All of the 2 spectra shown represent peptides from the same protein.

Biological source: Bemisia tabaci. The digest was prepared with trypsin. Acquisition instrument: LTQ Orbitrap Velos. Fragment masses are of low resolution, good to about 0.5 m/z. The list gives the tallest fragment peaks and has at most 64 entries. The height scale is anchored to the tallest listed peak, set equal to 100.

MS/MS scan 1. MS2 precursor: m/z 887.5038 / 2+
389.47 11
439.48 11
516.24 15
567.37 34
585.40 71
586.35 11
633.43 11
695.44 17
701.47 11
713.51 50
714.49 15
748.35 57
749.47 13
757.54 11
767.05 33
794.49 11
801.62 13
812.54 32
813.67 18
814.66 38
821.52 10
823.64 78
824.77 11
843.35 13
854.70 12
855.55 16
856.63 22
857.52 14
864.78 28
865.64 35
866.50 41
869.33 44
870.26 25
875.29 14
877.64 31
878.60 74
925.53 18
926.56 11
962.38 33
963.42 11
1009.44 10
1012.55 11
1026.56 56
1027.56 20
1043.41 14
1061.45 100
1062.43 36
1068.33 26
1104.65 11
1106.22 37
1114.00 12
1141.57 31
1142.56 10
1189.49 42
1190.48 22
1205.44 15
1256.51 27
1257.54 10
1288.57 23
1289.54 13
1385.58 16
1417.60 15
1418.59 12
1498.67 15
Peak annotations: y5 (585.40), y6 (713.51), y7 (812.54), y8 (925.53), y9 (1026.56), y10 (1141.57), y11 (1288.57), y12 (1417.60), y13 2+ (767.05), y14 2+ (823.64), b5 (633.43), b6 (748.35), b8 (962.38), b9 (1061.45), b10 (1189.49), b12 (1385.58), b13 (1498.67), y6-H2O (695.44), y7-H2O (794.49), y9-NH3 (1009.44), b9-H2O (1043.41), parent-H2O 2+ (878.60), y5 isotope (586.35), y6 isotope (714.49), b6 isotope (749.47), y7 isotope (813.67), y8 isotope (926.56), b8 isotope (963.42), y9 isotope (1027.56), b9 isotope (1062.43), y10 isotope (1142.56), b10 isotope (1190.48), y11 isotope (1289.54), y12 isotope (1418.59)
Putative IDs:
  KLDEFDTLVKPVLEK | almost certain

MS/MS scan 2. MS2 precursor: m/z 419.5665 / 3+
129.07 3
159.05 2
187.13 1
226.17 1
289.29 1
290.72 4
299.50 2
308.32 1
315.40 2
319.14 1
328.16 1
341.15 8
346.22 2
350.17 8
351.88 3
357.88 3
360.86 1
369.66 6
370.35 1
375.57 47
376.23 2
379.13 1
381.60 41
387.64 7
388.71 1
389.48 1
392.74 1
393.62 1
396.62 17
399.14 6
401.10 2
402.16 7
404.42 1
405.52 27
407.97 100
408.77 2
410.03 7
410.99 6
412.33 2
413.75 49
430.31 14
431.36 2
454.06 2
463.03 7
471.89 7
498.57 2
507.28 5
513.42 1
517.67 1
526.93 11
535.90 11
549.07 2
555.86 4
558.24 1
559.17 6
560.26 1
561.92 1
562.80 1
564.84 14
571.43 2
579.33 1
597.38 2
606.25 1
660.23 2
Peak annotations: y5 (597.38), y5 2+ (299.50), y8 2+ (471.89), y9 2+ (535.90), y10 3+ (381.60), b4 (430.31), b5 (559.17), b6 (660.23), b9 2+ (507.28), b10 2+ (555.86), y1-H2O (129.07), y7-H2O 2+ (405.52), y9-H2O 2+ (526.93), y6-H2O 2+ or y6-NH3 2+ (341.15), parent-H2O 3+ (413.75), b4 isotope (431.36), b5 isotope (560.26)
Putative IDs:
  DAKDETPKKPK | almost certain

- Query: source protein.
  Hypoxia up-regulated protein 1 (BEMITA_LOCUS5271, A0A9P0A9G0).

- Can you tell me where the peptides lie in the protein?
  DAKDETPKKPK (628-638), KLDEFDTLVKPVLEK (744-758).

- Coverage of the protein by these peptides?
  3% coverage, from 26 of 967 residues.